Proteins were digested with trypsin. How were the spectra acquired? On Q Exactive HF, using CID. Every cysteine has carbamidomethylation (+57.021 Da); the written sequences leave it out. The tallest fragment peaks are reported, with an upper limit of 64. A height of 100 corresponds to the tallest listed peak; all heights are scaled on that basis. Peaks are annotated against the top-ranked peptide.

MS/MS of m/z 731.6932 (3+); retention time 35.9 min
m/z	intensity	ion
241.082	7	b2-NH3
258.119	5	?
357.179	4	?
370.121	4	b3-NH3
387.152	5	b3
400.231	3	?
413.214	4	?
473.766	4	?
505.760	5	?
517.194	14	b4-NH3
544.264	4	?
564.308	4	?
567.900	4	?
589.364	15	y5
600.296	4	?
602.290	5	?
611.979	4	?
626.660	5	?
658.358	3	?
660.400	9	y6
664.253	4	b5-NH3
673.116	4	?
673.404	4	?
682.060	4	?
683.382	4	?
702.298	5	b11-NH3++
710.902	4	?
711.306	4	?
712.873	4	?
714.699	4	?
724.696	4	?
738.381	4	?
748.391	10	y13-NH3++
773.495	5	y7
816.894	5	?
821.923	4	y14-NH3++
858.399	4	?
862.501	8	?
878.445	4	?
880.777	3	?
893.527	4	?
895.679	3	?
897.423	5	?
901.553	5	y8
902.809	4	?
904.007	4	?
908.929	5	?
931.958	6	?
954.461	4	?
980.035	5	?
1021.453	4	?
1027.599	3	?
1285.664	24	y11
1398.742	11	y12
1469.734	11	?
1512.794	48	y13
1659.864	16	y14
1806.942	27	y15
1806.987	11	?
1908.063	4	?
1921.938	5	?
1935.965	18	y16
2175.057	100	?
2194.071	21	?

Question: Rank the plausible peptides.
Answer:
* QEEFFNLSHCQLATLISR 0.99

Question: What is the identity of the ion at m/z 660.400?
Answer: Peak at m/z 660.400, assigned y6: the last 6 residues (ATLISR), charge 1+.

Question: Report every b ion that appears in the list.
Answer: b3.